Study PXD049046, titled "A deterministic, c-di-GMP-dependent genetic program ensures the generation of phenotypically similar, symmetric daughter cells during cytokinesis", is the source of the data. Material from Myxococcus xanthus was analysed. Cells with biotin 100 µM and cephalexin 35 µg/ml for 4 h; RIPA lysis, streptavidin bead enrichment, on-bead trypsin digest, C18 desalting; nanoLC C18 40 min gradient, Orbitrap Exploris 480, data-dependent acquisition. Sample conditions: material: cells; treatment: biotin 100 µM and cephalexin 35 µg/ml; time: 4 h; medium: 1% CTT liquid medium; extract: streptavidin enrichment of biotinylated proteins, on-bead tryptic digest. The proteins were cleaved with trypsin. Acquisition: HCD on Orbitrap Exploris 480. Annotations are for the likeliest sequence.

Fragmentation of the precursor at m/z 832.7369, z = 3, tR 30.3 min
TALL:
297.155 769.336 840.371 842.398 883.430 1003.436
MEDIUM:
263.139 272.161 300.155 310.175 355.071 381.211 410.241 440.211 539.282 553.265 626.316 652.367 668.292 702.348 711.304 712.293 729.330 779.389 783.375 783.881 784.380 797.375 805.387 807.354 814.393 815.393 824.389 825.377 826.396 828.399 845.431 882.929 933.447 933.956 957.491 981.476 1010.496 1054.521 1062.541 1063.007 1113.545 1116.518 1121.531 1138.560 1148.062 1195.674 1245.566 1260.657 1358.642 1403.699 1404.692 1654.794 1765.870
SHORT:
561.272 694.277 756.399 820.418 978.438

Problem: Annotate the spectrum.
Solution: 297.155 (int. PAQ), 310.175 (y2), 381.211 (y3), 410.241 (int. LPAQ), 539.282 (int. PAQIE), 553.265 (y5), 652.367 (int. PAQIEL), 668.292 (y6), 711.304 (b7-H2O), 712.293 (b7-NH3), 729.330 (b7), 769.336 (y7), 779.389 (y14(2+)), 824.389 (b8-H2O), 825.377 (b8-NH3), 840.371 (y8), 842.398 (b8), 1003.436 (y9), 1010.496 (b10), 1116.518 (y10), 1121.531 (b11-NH3), 1138.560 (b11), 1245.566 (y11), 1358.642 (y12), 1654.794 (y15)

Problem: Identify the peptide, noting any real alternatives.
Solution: EVNTGNNLPAQIELYATDGDAYK
Confidence in the match: very strong